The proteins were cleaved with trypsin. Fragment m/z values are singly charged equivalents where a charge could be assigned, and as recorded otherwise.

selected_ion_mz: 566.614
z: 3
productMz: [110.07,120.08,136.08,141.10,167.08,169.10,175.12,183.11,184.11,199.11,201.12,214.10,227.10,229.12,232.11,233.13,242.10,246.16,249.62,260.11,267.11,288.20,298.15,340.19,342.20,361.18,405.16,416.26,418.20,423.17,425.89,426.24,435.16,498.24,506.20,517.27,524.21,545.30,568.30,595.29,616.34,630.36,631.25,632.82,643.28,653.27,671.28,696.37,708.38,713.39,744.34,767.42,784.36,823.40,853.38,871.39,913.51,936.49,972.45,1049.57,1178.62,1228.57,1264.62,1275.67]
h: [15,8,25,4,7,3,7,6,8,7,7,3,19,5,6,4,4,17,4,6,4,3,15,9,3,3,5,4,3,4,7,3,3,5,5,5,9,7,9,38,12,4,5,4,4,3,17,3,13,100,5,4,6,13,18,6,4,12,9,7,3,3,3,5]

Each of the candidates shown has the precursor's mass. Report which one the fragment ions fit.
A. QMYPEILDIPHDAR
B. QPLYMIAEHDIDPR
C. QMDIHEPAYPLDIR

Option: A; peptide: QMYPEILDIPHDAR. Matches (b and y ions) = 15 for A, 1 for B and 3 for C.

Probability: 99%
What each peak is:
  110.07 imm H
  136.08 imm Y
  175.12 y1
  232.11 a2
  242.10 b2-H2O
  246.16 y2
  249.62 y4++
  260.11 b2
  298.15 y5++
  340.19 internal-PEI
  342.20 internal-ILD
  361.18 y3
  405.16 b3-H2O
  423.17 b3
  425.89 y11+++
  498.24 y4
  568.30 internal-PEILD
  595.29 y5
  631.25 b5-H2O
  708.38 y6
  744.34 b6-H2O
  823.40 y7
  936.49 y8
  972.45 b8-H2O
  1049.57 y9
  1178.62 y10
  1275.67 y11